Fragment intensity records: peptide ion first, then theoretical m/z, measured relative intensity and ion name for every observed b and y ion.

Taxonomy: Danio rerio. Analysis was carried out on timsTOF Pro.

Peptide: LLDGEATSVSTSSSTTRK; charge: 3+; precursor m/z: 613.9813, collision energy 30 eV
227.175 , 46 "b2" | 342.202 , 47 "b3" | 404.262 , 17 "y3" | 434.230 , 100 "y8^2"
477.746 , 46 "y9^2" | 527.280 , 26 "y10^2" | 528.266 , 46 "b5" | 592.341 , 22 "y5"
599.304 , 44 "b6" | 621.320 , 45 "y12^2" | 656.839 , 45 "y13^2" | 679.373 , 32 "y6"
749.871 , 92 "y15^2" | 766.405 , 74 "y7" | 807.384 , 65 "y16^2" | 863.926 , 24 "y17^2"
867.453 , 9 "y8" | 954.485 , 41 "y9" | 1140.585 , 11 "y11" | 1241.633 , 18 "y12"

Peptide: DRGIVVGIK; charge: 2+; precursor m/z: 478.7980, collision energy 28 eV
329.157 , 48 "b3" | 416.287 , 66 "y4" | 442.241 , 62 "b4" | 541.309 , 100 "b5"
640.378 , 17 "b6" | 685.461 , 14 "y7" | 697.399 , 73 "b7" | 810.483 , 55 "b8"

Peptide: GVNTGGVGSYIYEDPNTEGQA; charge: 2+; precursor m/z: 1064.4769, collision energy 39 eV
218.114 , 6 "y2" | 271.140 , 22 "b3" | 275.135 , 24 "y3" | 372.188 , 13 "b4"
404.178 , 31 "y4" | 429.209 , 33 "b5" | 486.231 , 31 "b6" | 505.225 , 39 "y5"
585.299 , 41 "b7" | 619.268 , 28 "y6" | 642.321 , 35 "b8" | 716.321 , 100 "y7"
729.353 , 14 "b9" | 831.348 , 17 "y8" | 892.416 , 16 "b10" | 960.391 , 26 "y9"
1005.500 , 32 "b11" | 1123.454 , 34 "y10" | 1168.563 , 23 "b12" | 1236.538 , 15 "y11"
1297.606 , 33 "b13" | 1399.601 , 24 "y12"

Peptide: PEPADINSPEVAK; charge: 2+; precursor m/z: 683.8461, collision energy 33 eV
218.150 , 27 "y2" | 227.103 , 21 "b2" | 317.218 , 74 "y3" | 324.155 , 25 "b3"
395.193 , 97 "b4" | 446.261 , 20 "y4" | 510.219 , 56 "b5" | 543.314 , 83 "y5"
623.304 , 24 "b6" | 630.346 , 58 "y6" | 737.346 , 58 "b7" | 744.389 , 51 "y7"
824.378 , 100 "b8" | 857.473 , 9 "y8" | 921.431 , 40 "b9" | 972.500 , 34 "y9"
1043.537 , 23 "y10" | 1050.474 , 20 "b10" | 1140.589 , 48 "y11" | 1149.542 , 36 "b11"
1220.579 , 10 "b12"

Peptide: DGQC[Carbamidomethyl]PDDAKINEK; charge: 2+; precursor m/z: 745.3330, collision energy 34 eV
276.155 , 62 "y2" | 301.114 , 100 "b3" | 390.198 , 20 "y3" | 461.145 , 54 "b4"
503.282 , 41 "y4" | 631.377 , 41 "y5" | 1189.552 , 16 "y10"